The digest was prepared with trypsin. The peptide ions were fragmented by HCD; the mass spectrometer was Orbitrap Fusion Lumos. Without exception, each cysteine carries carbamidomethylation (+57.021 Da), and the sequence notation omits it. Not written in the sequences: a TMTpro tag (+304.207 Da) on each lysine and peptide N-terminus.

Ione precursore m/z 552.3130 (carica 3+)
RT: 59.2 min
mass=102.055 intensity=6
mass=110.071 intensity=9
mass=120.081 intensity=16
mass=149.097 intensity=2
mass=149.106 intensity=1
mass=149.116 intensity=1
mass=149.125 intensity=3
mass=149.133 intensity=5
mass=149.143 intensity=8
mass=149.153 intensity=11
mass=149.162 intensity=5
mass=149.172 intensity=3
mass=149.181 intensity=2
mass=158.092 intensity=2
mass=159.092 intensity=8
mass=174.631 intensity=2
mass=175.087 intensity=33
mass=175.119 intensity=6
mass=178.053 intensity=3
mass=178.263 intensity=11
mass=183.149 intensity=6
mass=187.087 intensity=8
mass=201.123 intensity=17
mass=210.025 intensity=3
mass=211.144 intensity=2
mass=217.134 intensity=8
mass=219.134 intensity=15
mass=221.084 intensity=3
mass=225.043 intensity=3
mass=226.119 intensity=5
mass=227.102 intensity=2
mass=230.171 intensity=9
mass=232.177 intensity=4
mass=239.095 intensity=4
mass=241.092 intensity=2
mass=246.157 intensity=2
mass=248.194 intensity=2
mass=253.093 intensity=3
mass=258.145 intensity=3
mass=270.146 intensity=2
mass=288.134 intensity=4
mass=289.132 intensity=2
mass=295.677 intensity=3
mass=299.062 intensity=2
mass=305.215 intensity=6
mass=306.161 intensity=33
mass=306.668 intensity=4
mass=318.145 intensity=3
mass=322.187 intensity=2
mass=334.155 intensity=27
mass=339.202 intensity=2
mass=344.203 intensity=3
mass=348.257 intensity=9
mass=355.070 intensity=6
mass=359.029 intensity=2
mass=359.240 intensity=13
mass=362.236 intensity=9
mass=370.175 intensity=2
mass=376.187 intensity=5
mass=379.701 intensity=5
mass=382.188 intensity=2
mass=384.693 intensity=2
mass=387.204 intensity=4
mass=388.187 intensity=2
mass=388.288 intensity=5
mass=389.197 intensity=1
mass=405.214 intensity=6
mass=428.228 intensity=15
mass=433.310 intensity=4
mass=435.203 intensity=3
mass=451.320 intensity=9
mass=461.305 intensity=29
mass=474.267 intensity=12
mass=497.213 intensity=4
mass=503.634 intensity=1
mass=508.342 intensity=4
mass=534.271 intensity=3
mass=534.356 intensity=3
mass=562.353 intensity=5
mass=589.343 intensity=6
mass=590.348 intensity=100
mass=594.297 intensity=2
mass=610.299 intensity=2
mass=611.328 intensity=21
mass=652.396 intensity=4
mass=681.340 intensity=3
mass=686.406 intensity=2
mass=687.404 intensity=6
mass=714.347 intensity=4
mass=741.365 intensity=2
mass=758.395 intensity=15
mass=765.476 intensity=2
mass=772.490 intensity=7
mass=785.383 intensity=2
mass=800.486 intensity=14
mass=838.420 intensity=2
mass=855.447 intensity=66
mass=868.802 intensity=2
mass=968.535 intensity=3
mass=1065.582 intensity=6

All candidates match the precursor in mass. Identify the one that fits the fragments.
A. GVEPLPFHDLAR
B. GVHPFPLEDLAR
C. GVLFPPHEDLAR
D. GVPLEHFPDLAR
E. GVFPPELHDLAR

GVEPLPFHDLAR, listed as A.

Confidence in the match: 0.99
Matched peaks: 102.055 immonium E; 110.071 immonium H; 120.081 immonium F; 158.092 y1-NH3; 175.119 y1; 183.149 PL-CO internal; 211.144 PL internal; 227.102 EP internal; 246.157 y2; 253.093 HD internal; 305.215 intact tag; 359.240 y3; 362.236 b1; 379.701 y6²⁺; 382.188 PFH internal; 428.228 y7²⁺; 433.310 a2; 461.305 b2; 474.267 y4; 497.213 PFHD internal; 562.353 a3; 590.348 b3; 594.297 y5-NH3; 610.299 PFHDL internal; 611.328 y5; 681.340 PFHDLA internal; 687.404 b4; 741.365 y6-NH3; 758.395 y6; 772.490 a5; 800.486 b5; 838.420 y7-NH3; 855.447 y7; 968.535 y8; 1065.582 y9